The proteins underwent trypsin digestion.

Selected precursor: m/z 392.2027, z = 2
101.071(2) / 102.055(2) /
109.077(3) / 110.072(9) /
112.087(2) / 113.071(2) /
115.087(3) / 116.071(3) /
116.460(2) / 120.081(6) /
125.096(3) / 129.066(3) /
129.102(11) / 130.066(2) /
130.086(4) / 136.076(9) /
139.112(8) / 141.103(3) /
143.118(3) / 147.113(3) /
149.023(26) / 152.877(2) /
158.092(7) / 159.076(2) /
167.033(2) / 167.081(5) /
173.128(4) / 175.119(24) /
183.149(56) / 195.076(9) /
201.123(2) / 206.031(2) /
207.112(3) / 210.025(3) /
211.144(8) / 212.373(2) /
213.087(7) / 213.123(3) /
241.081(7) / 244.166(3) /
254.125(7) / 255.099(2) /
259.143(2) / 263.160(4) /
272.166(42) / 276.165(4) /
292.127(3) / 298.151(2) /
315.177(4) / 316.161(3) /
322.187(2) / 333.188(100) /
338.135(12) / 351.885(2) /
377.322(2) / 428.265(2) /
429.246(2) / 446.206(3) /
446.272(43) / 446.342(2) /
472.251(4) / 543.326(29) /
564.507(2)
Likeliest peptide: (-17.03)-QEPIGTR [98%]
Explained intensity: 68%
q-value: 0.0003
Residues the ladder does not order: Q1-E2
Assignments:
  101.071 immonium Q
  102.055 immonium E
  112.087 immonium R-NH3
  158.092 y1-NH3
  159.076 internal-GT
  175.119 y1
  183.149 internal-PI-CO
  211.144 internal-PI
  213.087 a2
  241.081 b2
  259.143 y2-NH3
  263.160 y5-H2O²⁺
  272.166 y5²⁺
  276.165 y2
  315.177 y3-H2O
  316.161 y3-NH3
  333.188 y3
  338.135 b3
  428.265 y4-H2O
  429.246 y4-NH3
  446.272 y4
  543.326 y5